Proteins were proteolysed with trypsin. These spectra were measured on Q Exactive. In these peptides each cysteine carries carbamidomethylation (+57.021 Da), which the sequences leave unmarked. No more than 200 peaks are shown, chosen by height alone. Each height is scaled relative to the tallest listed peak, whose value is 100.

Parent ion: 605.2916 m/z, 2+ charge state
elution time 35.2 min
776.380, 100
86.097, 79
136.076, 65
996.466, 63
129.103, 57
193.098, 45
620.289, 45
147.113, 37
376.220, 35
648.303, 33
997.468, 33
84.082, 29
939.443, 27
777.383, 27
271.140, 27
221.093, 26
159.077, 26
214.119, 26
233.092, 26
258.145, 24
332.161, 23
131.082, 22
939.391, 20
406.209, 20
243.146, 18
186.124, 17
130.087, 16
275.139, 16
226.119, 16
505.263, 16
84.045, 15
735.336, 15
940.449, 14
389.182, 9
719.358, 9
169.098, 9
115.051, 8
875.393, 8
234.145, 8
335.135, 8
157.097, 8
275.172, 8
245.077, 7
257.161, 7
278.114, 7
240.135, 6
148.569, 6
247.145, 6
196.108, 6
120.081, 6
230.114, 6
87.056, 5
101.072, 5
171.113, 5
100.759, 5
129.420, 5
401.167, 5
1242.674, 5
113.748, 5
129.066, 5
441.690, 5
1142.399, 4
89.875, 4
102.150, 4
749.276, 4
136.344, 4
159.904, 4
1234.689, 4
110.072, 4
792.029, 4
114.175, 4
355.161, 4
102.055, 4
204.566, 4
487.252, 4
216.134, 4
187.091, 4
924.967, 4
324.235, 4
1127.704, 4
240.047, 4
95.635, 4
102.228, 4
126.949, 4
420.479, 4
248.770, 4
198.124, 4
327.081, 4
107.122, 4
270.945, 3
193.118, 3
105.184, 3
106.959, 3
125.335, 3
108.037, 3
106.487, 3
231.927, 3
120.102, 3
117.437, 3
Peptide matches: {"GGVGYGVDETQK": "almost certain"}
PTMs: none
Residues the ladder does not order: none
Assignments: 84.045 Imm-E-H2O, 84.082 Imm-K-NH3, 87.056 a2, 101.072 Imm-Q, 102.055 Imm-E, 115.051 b2, 129.103 y1-H2O, 130.087 y1-NH3, 136.076 Imm-Y, 147.113 y1, 157.097 int GV, 186.124 a3, 193.098 int GY-CO, 196.108 b3-H2O, 214.119 b3, 221.093 int GY, 230.114 int TQ, 243.146 a4, 245.077 int DE, 257.161 y2-H2O, 258.145 y2-NH3, 271.140 b4, 275.172 y2, 278.114 int GYG, 376.220 y3, 401.167 int GVDE, 487.252 y4-H2O, 505.263 y4, 620.289 y5, 719.358 y6, 776.380 y7, 777.383 y7 iso1, 939.443 y8, 940.449 y8 iso1, 996.466 y9, 997.468 y9 iso1